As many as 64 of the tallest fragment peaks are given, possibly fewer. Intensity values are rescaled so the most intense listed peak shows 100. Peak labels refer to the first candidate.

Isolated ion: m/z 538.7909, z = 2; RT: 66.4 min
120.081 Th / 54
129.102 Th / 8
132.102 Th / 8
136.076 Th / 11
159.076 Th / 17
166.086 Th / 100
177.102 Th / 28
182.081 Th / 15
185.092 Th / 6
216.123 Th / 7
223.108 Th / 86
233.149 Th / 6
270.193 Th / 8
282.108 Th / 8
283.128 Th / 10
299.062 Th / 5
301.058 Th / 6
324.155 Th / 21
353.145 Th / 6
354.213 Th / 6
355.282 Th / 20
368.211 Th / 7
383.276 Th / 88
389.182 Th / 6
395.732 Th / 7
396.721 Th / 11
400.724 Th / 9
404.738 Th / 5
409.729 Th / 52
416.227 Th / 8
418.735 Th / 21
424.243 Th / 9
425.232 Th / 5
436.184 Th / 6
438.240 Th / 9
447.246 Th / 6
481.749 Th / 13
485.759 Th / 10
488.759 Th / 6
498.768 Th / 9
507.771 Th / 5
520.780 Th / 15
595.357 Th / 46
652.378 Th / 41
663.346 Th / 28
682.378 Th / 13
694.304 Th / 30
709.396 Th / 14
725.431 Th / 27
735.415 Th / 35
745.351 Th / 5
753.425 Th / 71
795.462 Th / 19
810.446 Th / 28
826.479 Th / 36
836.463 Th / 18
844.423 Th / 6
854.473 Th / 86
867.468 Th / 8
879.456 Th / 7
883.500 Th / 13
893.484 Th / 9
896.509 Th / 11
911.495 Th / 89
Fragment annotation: 166.086 [y1+]; 911.495 [b9+]; 383.276 [b3+]; 854.473 [b8+]; 223.108 [y2+]; 753.425 [b7+]; 120.081 [imm F]; 595.357 [b5+]; 652.378 [b6+]; 826.479 [a8+]; 735.415 [b7-H2O+]; 694.304 [y7+]; 725.431 [a7+]; 324.155 [y3+]; 418.735 [b8-H2O++]; 355.282 [a3+]; 836.463 [b8-H2O+]; 159.076 [internal GT]; 883.500 [a9+]; 893.484 [b9-H2O+]; 270.193 [b2+]; 368.211 [b7-H2O++]; 447.246 [b9-H2O++]
Interpretation: RLLPDGTTGF
ID confidence: 99%
Mods: none
Calculated monoisotopic mass: 1075.5662 Da
Precursor mass error: +1.0 ppm
Cleavages seen: 7 of 9
Precursor neutral mass: 1075.567 Da

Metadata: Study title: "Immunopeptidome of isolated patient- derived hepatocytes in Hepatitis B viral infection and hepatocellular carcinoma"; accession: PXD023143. Sampled organism(s): Homo sapiens. Recorded for this sample: extract: HLA-I bound peptides (immunoprecipitation). Sample preparation did not include digestion with a protease. Mass spectrometer Orbitrap Fusion Lumos, fragmentation HCD.